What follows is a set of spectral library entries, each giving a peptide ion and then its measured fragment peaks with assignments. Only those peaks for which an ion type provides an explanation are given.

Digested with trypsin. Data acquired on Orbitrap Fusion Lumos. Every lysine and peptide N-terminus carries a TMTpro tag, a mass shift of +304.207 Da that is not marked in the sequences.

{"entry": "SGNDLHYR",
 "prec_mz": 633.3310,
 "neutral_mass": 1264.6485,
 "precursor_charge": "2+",
 "masses": [110.07,175.12,251.15,273.13,301.13,305.21,321.15,338.18,364.25,392.25,414.21,458.21,464.74,475.24,546.27,563.31,571.30,588.32,624.32,624.82,678.34,685.34,686.32,703.35,763.42,791.42,800.37,874.42,900.49,928.48],
 "heights": [12,19,6,3,3,3,6,10,3,5,3,14,15,8,3,3,7,100,12,17,58,2,4,3,3,34,3,8,4,11],
 "ion": ["Imm-H","y1","LH internal","HY-CO internal","HY internal","intact tag","y2-NH3","y2","a1","b1","LHY internal","y3-NH3","b6 2+","y3","b7 2+","b3","y4-NH3","y4","precursor-H2O 2+","precursor-NH3 2+","b4","y5-H2O","y5-NH3","y5","a5","b5","y6-NH3","y7","a6","b6"]}
Chance of being right: 99%